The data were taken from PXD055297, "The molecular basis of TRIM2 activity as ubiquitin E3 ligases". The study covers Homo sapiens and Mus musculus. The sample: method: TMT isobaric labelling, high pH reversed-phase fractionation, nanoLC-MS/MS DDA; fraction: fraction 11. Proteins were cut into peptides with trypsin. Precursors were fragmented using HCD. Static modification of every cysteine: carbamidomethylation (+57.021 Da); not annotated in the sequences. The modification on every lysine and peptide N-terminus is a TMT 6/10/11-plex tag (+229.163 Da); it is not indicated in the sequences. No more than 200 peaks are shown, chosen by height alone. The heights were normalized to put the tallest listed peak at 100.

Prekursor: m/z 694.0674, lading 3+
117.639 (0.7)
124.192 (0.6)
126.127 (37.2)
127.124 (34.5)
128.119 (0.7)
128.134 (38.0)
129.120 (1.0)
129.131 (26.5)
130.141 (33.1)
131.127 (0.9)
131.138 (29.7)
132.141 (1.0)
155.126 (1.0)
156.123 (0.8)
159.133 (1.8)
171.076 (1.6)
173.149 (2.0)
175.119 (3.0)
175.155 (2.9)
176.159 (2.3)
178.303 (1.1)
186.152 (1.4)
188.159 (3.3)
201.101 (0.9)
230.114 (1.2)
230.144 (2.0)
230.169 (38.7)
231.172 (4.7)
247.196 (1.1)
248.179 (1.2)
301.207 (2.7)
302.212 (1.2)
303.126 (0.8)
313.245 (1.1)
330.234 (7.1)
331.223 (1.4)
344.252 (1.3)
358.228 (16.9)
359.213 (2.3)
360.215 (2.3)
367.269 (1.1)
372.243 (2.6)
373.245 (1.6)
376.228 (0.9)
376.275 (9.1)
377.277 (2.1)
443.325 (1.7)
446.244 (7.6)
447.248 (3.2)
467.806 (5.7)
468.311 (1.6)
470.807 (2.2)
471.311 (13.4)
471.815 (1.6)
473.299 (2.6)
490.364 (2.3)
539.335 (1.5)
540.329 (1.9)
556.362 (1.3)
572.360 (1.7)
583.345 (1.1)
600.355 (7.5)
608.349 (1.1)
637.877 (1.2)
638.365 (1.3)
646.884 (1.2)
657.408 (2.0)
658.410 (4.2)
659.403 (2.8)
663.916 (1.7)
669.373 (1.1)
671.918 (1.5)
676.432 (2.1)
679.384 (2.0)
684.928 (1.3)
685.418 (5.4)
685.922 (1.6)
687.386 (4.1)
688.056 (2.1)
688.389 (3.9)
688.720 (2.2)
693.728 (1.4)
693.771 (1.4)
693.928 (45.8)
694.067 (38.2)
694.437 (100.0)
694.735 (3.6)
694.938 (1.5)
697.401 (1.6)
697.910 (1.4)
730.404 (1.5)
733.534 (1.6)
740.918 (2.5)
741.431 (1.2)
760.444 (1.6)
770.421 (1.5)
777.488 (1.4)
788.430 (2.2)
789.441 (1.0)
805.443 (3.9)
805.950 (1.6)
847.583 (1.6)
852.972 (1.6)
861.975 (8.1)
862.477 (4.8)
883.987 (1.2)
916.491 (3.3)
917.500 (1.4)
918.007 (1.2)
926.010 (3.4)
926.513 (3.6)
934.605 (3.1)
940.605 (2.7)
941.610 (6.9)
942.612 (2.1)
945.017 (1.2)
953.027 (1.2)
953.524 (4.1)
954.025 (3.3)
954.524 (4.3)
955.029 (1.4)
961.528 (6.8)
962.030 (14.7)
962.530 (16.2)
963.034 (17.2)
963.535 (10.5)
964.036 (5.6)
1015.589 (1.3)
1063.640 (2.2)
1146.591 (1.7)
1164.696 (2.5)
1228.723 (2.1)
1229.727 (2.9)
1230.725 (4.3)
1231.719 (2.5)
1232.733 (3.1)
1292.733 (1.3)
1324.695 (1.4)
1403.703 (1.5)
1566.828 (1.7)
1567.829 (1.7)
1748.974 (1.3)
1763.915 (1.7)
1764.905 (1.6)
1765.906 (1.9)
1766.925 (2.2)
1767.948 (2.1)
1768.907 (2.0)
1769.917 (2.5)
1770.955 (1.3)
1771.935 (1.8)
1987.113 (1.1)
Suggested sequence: QLESTQTESNKK, probability 99%
Monoisotopic mass: 2079.1780 Da | Explained intensity: 50% | Bond coverage: 11 of 11 | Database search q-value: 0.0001 | Neutral mass: 2079.180 Da
Explained peaks:
376.275	y1
733.534	y2
367.269	y2 2+
847.583	y3
934.605	y4
467.806	y4 2+
1063.640	y5
1164.696	y6
1292.733	y7
646.884	y7 2+
697.401	y8 2+
740.918	y9 2+
805.443	y10 2+
861.975	y11 2+
358.228	b1
471.311	b2
600.355	b3
687.386	b4
788.430	b5
916.491	b6
1146.591	b8
852.972	b11 2+
637.877	y7-H2O 2+
638.365	y7-NH3 2+
669.373	b4-H2O
770.421	b5-H2O
330.234	a1
443.325	a2
572.360	a3
760.444	a5
688.056	parent-H2O 3+
694.067	parent 3+
230.169	whole tag
126.127	tag reporter
127.124	tag reporter
128.134	tag reporter
129.131	tag reporter
130.141	tag reporter
131.138	tag reporter
132.141	tag reporter M+1
231.172	whole tag M+1
377.277	y1 M+1
468.311	y4 2+ M+1
688.389	parent-H2O 3+ M+1
688.720	parent-H2O 3+ M+2
805.950	y10 2+ M+1
862.477	y11 2+ M+1
917.500	b6 M+1